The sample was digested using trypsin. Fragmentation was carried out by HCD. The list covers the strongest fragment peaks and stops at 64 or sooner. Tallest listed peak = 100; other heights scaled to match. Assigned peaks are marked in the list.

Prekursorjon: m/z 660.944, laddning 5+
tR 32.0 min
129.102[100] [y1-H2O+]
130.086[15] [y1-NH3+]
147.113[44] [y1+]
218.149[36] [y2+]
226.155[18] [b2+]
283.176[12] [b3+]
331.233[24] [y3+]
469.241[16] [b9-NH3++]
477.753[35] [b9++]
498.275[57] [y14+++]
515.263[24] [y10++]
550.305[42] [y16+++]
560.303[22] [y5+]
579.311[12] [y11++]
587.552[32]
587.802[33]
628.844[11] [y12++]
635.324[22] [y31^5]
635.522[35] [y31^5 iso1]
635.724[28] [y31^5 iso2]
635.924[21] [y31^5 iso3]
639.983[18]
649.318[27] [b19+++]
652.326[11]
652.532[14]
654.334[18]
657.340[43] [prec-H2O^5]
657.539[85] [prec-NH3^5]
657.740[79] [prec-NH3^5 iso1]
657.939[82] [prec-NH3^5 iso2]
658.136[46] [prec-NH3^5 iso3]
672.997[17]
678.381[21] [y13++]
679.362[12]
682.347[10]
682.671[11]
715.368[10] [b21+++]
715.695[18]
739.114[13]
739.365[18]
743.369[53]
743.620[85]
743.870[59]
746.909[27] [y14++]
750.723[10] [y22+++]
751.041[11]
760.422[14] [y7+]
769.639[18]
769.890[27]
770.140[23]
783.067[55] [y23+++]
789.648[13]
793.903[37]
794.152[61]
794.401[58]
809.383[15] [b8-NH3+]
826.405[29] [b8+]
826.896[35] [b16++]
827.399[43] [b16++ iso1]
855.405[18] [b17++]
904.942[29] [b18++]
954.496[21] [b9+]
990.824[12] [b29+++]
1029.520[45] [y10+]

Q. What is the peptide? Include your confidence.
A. KPGKEDGNKPGKEDGN(+0.98)GVHVVKPGDTVNDIAK 85%; or something else 15%